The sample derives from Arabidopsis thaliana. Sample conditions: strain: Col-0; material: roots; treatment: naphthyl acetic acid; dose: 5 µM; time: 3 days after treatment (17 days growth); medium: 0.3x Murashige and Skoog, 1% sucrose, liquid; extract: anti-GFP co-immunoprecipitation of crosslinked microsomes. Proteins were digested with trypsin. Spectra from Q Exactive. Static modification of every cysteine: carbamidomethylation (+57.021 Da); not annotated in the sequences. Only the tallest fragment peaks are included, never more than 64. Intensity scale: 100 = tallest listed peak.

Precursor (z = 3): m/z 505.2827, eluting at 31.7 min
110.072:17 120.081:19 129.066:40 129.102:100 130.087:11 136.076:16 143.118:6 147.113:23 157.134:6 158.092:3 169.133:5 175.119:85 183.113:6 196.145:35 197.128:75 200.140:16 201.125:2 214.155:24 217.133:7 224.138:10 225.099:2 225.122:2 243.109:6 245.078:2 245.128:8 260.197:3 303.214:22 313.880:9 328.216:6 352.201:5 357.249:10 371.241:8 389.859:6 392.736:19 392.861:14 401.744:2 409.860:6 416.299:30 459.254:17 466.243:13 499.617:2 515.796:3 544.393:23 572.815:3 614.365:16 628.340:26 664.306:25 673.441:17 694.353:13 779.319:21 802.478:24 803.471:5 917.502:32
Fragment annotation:
m/z 175.12: y(1) +R
m/z 303.21: y(2) +K
m/z 416.30: y(3) +L
m/z 544.39: y(4) +K
m/z 673.44: y(5) +E
m/z 802.48: y(6) +E
m/z 401.74: y(6)^2+
m/z 917.50: y(7) +D
m/z 459.25: y(7)^2+
m/z 515.80: y(8)^2+ +L
m/z 572.82: y(9)^2+ +N
m/z 158.09: y(1)-17
m/z 200.14: y(3)-17^2+
m/z 328.22: y(5)-18^2+
m/z 392.74: y(6)-18^2+
m/z 628.34: y(10)-17^2+
m/z 224.14: b(2)-18
m/z 225.12: b(2)-17
m/z 352.20: b(3)-18
m/z 466.24: b(4)-18
m/z 694.35: b(6)-18
m/z 214.16: a(2)
m/z 243.11: internal QN
m/z 245.08: internal DE
Candidate sequences: {"QIQNLDEEKLKR": 0.99}
Modified residues: none | Theoretical neutral mass: 1512.8260 Da | Mass error: +0.2 ppm | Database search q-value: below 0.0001 | Neutral mass: 1512.826 Da | Residues whose order the peaks leave open: Q1-Q3